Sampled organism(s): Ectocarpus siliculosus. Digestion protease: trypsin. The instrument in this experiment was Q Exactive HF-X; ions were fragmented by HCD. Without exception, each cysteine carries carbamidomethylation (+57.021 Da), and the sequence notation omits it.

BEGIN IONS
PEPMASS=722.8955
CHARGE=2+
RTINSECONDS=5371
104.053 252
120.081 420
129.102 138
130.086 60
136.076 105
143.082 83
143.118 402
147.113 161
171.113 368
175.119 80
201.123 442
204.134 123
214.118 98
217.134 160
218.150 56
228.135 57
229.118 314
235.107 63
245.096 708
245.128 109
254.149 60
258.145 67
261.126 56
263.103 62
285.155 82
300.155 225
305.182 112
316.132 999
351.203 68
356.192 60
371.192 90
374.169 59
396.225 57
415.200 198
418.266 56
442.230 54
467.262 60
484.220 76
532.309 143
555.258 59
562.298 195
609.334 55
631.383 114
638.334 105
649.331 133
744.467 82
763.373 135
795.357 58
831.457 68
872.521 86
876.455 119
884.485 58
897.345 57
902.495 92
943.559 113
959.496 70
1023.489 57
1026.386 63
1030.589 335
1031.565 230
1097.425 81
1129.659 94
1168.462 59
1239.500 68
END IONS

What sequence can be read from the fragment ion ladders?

The precursor appears at m/z 722.8955 with charge 2+; its neutral mass is 1443.776 Da.

y series, read from the C-terminus, beginning at water plus a proton (19.018):
y1 147.113: +128.095 = K
y2 218.150: +71.037 = A
y3 305.182: +87.032 = S
y4 418.266: +113.084 = L/I
y5 532.309: +114.043 = N
y6 631.383: +99.074 = V
y7 744.467: +113.084 = L/I
y8 872.521: +128.054 = Q
y9 943.559: +71.038 = A
y10 1030.589: +87.030 = S
y11 1129.659: +99.070 = V
Delta mass, final y ion to intact peptide (MH+): 315.12 = a gap (could be E + W, in either order)

Beginning at a proton (1.007), read the b ions from the N-terminus:
b2 245.096: +244.089 = a gap (could be D + E, or M(+15.99) + P, in either order)
b3 316.132: +71.036 = A
b4 415.200: +99.068 = V

Result: {244.089}AVSAQLVNLSAK, incomplete where a mass is shown. Leu and Ile weigh the same, so both are written L.

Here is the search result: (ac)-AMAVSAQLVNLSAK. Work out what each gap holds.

The gap of 244.089 is (ac)-AM, calculated 244.088.
Whole peptide: calculated 1443.776 Da, measured 1443.776.

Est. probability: 99%
Explained peaks: immonium M 104.053, y1-H2O 129.102, y1-NH3 130.086, internal AV-CO 143.118, y1 147.113, internal AV 171.113, y2-NH3 201.123, internal VN 214.118, y2 218.150, internal NL 228.135, b2 245.096, internal AVS 258.145, y3 305.182, b3 316.132, b4 415.200, y4 418.266, b5-H2O 484.220, y5 532.309, b6-H2O 555.258, y6 631.383, y7 744.467, y8 872.521, y9 943.559, y10 1030.589, y11 1129.659
Another precursor seems to contribute: DLAAAAAAATVAAAEEDDDFEK (3+, m/z 722.34): b2 229.118, b3 300.155, b4 371.192, b5 442.230, y7 897.345, y8 1026.386, y9 1097.425, y10 1168.462, y11 1239.500